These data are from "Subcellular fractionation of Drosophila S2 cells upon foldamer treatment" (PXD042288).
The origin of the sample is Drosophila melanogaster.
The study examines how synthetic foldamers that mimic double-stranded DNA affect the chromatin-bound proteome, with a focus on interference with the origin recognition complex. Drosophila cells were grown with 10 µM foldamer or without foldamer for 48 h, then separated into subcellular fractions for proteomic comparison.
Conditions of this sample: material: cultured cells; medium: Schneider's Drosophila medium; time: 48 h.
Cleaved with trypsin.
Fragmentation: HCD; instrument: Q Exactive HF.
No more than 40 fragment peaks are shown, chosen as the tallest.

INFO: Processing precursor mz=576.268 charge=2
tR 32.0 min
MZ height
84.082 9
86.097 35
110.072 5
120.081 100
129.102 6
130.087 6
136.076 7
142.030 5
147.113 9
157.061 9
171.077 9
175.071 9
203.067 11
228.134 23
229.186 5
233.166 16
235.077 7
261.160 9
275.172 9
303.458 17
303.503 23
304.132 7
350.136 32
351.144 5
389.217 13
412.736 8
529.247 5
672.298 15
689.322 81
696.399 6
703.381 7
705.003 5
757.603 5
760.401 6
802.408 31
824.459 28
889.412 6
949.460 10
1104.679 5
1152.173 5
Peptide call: SDFLNGENGAK
Conf.: almost certain, 99%
Modified residues: none | Calculated mass: 1150.5255 Da | Matched intensity: 68% | Backbone bonds with an ion: 6 of 10 | Species: Drosophila melanogaster | Neutral mass: 1150.521 Da
Fragment ions: 84.082 (imm K-NH3), 86.097 (imm L/I), 120.081 (imm F), 129.102 (y1-H2O), 130.087 (y1-NH3), 147.113 (y1), 175.071 (a2), 203.067 (b2), 228.134 (internal LN), 233.166 (internal FL-CO), 261.160 (internal FL), 275.172 (y3), 350.136 (b3), 389.217 (y4), 672.298 (y7-NH3), 689.322 (y7), 802.408 (y8)